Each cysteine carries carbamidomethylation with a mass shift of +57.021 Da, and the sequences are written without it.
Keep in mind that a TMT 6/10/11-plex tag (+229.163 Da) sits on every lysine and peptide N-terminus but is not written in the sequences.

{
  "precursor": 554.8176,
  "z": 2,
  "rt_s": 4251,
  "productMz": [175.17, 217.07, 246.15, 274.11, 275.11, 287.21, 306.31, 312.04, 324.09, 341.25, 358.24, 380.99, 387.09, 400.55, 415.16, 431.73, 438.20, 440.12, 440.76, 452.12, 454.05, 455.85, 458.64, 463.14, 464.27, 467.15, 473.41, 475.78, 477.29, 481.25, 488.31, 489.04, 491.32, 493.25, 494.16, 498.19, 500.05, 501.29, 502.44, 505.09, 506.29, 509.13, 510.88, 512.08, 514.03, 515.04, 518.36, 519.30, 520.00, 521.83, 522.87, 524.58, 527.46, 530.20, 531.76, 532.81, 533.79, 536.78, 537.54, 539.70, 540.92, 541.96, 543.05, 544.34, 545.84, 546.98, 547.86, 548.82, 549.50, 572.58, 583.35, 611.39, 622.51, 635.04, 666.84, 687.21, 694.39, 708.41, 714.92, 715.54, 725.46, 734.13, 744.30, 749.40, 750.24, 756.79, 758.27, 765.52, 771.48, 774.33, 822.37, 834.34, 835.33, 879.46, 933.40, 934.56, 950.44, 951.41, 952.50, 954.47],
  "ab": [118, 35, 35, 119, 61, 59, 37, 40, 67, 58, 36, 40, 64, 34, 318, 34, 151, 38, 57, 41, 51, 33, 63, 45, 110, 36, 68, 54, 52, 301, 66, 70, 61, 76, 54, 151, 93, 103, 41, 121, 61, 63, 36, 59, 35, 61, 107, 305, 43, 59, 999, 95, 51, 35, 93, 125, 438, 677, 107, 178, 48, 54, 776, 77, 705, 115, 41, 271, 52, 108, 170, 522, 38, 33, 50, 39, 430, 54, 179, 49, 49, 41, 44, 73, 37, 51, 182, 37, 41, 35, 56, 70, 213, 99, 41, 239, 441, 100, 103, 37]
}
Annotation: 545.84 -> parent-H2O^2, 611.39 -> b4, 694.39 -> y6, 415.16 -> b2, 481.25 -> y4-NH3, 934.56 -> b7, 583.35 -> a4, 498.19 -> y4, 175.17 -> y1, 287.21 -> b1, 822.37 -> y7, 708.41 -> b5
Proposed sequence: GQPVPPER
Estimated confidence: almost certain
Modified residues: only the fixed ones
Elemental formula: C46[13C]4H82N13[15N]O14
Mass error: -3.0 ppm
Explained intensity: 25%
Termini: one end was not made by the enzyme

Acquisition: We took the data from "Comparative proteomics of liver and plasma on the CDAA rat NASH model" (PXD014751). Biological source: Rattus norvegicus. Sample details: strain: Han Wistar (RjHan:WI); time: 12 weeks on diet; diet: CDAA and CSAA animals mixed in one TMT plex. Digestion protease: trypsin. Tandem mass spectra were obtained on Orbitrap Fusion Lumos by means of CID fragmentation. Fragments were measured at unit resolution, so match them within 0.5 m/z.